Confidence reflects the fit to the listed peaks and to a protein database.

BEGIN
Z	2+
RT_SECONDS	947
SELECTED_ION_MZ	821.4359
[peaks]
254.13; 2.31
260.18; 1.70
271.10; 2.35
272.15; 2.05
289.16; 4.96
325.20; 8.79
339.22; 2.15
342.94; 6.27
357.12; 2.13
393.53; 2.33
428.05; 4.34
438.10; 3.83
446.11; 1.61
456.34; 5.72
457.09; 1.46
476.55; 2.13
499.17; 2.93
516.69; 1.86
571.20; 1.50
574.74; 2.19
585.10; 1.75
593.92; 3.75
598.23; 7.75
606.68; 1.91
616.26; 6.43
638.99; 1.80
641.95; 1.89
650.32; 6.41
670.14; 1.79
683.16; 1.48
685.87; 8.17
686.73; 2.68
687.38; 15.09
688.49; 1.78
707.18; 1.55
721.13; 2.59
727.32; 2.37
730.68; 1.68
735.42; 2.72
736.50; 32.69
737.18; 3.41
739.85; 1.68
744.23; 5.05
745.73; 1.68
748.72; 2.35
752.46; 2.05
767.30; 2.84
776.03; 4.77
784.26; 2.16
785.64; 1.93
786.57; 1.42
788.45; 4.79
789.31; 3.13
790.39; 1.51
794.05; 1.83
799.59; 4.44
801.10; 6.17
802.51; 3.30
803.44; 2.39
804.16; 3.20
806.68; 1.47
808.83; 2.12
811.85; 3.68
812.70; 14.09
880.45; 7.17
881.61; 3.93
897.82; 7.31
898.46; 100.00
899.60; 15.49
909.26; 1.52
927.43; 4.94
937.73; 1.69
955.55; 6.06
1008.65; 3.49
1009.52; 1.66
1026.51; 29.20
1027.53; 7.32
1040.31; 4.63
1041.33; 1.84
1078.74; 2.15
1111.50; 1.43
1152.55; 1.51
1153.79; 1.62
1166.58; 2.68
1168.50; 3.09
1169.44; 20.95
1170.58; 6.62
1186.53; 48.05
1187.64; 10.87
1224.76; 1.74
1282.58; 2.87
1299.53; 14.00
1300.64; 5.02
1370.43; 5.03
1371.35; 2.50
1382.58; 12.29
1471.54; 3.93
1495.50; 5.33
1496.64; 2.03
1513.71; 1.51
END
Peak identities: 687.38 (y6), 898.46 (y8), 1026.51 (y9), 1186.53 (y10), 593.92 (y10(2+)), 1299.53 (y11), 650.32 (y11(2+)), 685.87 (y12(2+)), 736.50 (y13(2+)), 456.34 (b5), 616.26 (b6), 744.23 (b7), 955.55 (b9), 1166.58 (b11), 1382.58 (b13), 784.26 (y7-NH3), 880.45 (y8-H2O), 1168.50 (y10-H2O), 1169.44 (y10-NH3), 1282.58 (y11-NH3), 254.13 (b3-H2O), 325.20 (b4-H2O), 438.10 (b5-H2O), 598.23 (b6-H2O), 927.43 (a9), 812.70 (p-H2O(2+)), 688.49 (y6+i), 881.61 (y8-H2O+i), 899.60 (y8+i), 1027.53 (y9+i), 1170.58 (y10-NH3+i), 1187.64 (y10+i), 1300.64 (y11+i)
Proposed peptide: AVTAIC[Carbamidomethyl]KPNPNSELK 0.99
Formula: C70H120N20O23S
Calculated mass: 1640.8556 Da
Error: +1.0 ppm
Matched intensity: 71%
Cleavages seen: 9 of 14
Observed mass: 1640.857 Da
Order taken from the database: A1-V2, P8-N9, P10-N11, S12-E13, L14-K15

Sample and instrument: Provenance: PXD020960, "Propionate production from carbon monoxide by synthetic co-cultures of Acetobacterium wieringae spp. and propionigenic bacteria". Organisms in this study: Acetobacterium wieringae and Anaerotignum neopropionicum DSM 3847. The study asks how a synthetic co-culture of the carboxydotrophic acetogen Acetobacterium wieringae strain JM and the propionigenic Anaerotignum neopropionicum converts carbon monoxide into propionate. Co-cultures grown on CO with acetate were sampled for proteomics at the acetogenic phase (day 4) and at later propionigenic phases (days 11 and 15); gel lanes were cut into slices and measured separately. Proteins were subjected to digestion with trypsin. Fragmentation was carried out by CID, with LTQ Orbitrap as the instrument. The fragment scans are low resolution (about ±0.5 m/z).